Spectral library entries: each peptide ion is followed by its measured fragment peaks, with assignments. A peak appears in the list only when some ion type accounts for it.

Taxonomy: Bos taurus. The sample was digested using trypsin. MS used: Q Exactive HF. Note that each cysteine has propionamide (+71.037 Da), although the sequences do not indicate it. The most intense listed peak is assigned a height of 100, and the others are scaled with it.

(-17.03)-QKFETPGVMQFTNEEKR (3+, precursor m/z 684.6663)
155.08 10.3 [int PG]
175.12 26.4 [y1]
222.12 16.6 [b2-H2O]
240.13 39.5 [b2]
254.15 21.9 [int PGV]
260.11 11.8 [int MQ]
303.21 30.6 [y2]
369.19 22.1 [b3-H2O]
387.20 25.0 [b3]
432.25 9.9 [y3]
516.24 12.0 [b4]
517.75 10.7 [y8-NH3++]
561.30 11.8 [y4]
591.77 10.0 [y9++]
599.28 23.9 [b5-H2O]
675.34 15.9 [y5]
679.00 8.4 [p-NH3+++]
709.84 10.4 [y12-NH3++]
718.35 100.0 [y12++]
768.87 33.7 [y13++]
771.37 13.8 [b7]
776.39 49.2 [y6]
852.42 13.8 [b8-H2O]
870.43 26.2 [b8]
923.46 60.3 [y7]
1034.49 9.9 [y8-NH3]
1051.52 28.6 [y8]
1182.55 25.6 [y9]
1435.70 8.5 [y12]
Estimated probability: 99%